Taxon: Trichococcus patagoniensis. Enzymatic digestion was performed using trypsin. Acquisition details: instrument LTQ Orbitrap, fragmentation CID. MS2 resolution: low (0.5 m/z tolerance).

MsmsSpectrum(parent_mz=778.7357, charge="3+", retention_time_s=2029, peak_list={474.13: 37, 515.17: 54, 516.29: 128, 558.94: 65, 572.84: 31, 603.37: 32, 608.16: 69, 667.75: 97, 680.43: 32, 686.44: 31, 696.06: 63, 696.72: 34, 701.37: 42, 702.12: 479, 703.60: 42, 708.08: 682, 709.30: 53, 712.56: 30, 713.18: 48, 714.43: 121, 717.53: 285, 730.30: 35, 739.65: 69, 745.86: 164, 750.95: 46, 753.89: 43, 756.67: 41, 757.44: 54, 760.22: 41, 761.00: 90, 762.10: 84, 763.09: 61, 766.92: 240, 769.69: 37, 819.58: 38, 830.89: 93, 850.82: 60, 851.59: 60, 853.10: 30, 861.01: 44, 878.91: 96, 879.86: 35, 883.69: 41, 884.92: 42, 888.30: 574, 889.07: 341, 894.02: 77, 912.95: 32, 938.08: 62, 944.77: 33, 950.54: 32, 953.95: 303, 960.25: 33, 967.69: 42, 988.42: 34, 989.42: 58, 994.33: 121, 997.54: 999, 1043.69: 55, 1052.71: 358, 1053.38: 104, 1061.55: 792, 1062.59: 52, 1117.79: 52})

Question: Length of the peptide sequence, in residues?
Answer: 21 residues in total.

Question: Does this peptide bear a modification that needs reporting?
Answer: Yes, modified as follows: oxidation on M19.

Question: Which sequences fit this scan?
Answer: VLQSMDQVVENANALTAQM(+15.99)KK, 0.99

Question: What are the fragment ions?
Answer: y12++ at 667.75, y19+++ at 708.08, y13++ at 717.53, y20+++ at 745.86, y14++ at 766.92, y15++ at 830.89, y16++ at 888.30, y17++ at 953.95, y18++ at 997.54, y19-H2O++ at 1052.71, y19++ at 1061.55

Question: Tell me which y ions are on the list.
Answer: y12, y13, y14, y15, y16, y17, y18, y19 and y20.